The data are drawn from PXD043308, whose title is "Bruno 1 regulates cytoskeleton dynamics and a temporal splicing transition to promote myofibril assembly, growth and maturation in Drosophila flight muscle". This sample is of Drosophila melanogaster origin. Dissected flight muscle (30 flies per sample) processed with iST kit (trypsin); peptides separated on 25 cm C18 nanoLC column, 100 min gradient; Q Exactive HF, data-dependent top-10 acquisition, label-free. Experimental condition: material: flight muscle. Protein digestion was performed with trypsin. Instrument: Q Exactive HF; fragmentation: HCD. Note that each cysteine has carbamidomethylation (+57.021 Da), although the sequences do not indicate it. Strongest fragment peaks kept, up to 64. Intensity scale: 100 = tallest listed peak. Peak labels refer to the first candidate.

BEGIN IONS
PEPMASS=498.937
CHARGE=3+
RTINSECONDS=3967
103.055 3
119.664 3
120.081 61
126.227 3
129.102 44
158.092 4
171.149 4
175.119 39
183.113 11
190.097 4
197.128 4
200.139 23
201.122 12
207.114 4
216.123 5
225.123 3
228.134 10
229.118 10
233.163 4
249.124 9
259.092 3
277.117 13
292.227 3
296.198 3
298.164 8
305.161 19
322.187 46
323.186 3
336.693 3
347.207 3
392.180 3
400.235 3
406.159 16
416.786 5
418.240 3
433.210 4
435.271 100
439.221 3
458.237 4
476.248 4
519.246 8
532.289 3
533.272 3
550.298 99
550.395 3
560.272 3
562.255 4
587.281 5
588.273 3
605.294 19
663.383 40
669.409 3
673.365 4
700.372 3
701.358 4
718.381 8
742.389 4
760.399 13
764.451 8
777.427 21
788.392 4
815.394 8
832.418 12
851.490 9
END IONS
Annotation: Imm-F 120.081, y1-NH3 158.092, y1 175.119, b2-NH3 183.113, b2 200.139, int(LD-CO) 201.122, int(LN) 228.134, int(LD) 229.118, int(FE-CO) 249.124, int(EE) 259.092, int(FE) 277.117, y2-NH3 305.161, y2 322.187, y5-H2O²⁺ 323.186, b3 347.207, int(FEE) 406.159, y3-NH3 418.240, y3 435.271, b4-H2O 458.237, b4 476.248, int(FEEL) 519.246, y4-H2O 532.289, y4-NH3 533.272, y4 550.298, b5-H2O 587.281, b5 605.294, y5 663.383, b6-H2O 700.372, b6 718.381, y6-NH3 760.399, y6 777.427, b7-NH3 815.394, b7 832.418
Candidate peptides: {"AKFEELNLDLFR": "98%"}
Mods: none
Molecular formula: C69H107N17O20
Theoretical neutral mass: 1493.7878 Da
Matched intensity: 79%
Cleavages seen: 10 of 11
Protein's organism: Drosophila melanogaster
Precursor neutral mass: 1493.789 Da